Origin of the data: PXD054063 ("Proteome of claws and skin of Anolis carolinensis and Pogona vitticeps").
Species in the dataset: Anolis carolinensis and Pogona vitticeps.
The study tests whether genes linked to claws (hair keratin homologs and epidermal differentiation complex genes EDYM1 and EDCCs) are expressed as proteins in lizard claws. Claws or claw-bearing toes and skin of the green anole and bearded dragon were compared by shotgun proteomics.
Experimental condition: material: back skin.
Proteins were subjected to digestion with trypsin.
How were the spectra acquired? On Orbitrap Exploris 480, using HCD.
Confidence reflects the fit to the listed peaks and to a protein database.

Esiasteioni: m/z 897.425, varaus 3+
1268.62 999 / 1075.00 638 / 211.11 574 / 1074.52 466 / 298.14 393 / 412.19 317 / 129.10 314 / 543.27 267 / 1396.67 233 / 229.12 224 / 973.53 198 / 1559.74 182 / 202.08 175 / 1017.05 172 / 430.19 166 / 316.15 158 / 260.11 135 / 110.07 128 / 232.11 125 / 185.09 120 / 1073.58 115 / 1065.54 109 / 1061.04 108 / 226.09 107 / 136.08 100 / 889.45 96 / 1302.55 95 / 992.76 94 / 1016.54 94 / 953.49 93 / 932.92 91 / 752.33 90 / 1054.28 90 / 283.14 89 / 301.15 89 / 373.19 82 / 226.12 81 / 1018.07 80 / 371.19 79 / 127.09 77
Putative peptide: [Acetyl]-SVSNLPSVSSMYQPSMFNYERPK 90%
Modifications: acetylation on the N-terminus | Calculated monoisotopic mass: 2689.2516 Da | Explained intensity: 60% | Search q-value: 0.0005 | Order taken from the database: S1-V2, P6-V8, S9-M11, P14-M16, F17-K23
Peak identities: [(1268.62, "y10"), (211.11, "b2-H2O"), (298.14, "b3-H2O"), (412.19, "b4-H2O"), (129.10, "y1-H2O"), (543.27, "b5"), (1396.67, "y11"), (229.12, "b2"), (1559.74, "y12"), (202.08, "internal SN"), (430.19, "b4"), (316.15, "b3"), (185.09, "internal PS"), (136.08, "imm(Y)"), (953.49, "y7"), (932.92, "y15²⁺"), (283.14, "internal VSN-H2O"), (301.15, "internal VSN"), (226.12, "internal QP"), (371.19, "internal PSVS")]